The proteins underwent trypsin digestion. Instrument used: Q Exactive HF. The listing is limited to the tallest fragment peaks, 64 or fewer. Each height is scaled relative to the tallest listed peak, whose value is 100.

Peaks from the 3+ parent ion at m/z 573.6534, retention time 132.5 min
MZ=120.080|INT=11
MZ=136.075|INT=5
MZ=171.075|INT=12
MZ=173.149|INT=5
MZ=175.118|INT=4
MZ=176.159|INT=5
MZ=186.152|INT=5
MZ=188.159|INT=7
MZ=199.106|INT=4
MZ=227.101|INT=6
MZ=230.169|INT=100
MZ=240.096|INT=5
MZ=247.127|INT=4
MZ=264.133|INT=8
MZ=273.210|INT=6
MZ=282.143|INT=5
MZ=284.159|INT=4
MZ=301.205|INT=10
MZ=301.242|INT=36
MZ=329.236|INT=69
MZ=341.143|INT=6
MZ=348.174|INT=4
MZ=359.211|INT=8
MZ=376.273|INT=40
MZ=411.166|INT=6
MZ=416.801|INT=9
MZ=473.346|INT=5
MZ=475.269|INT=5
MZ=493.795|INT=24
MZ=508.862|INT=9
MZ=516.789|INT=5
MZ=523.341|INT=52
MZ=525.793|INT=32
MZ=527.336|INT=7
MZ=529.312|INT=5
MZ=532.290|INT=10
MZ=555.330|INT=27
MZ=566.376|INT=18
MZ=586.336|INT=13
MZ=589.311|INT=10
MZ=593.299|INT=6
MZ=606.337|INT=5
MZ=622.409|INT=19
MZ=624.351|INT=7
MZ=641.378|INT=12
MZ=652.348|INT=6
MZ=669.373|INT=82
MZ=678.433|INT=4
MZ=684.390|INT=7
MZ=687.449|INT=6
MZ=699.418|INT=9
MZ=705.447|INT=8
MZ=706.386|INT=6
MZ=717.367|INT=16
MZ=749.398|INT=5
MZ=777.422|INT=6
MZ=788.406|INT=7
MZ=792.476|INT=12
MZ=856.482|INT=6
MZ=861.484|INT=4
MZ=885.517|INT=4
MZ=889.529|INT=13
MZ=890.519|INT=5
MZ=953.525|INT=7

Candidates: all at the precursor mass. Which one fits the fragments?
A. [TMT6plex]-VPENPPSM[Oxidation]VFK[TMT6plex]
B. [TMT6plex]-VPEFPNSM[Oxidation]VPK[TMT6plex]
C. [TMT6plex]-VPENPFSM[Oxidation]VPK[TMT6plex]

Answer: A
The b and y ions that match come to 9 for A, 3 for B and 6 for C.

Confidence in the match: very high, 99%
Matched peaks: 230.169 tag ion | 669.373 b4 | 329.236 b1 | 523.341 y2 | 376.273 y1 | 301.242 a1 | 525.793 y7^2 | 555.330 b3 | 493.795 y7-CH4SO^2 | 622.409 y3 | 889.529 y6-CH4SO | 641.378 a4 | 792.476 y5-CH4SO | 120.080 imm. F | 705.447 y4-CH4SO | 264.133 internal PPS-H2O | 527.336 a3 | 953.525 y6 | 227.101 internal PE | 652.348 b4-NH3 | 341.143 internal PEN | 856.482 y5 | 282.143 internal PPS | 749.398 b5-NH3 | 516.789 y7-H2O^2 | 199.106 internal PE-CO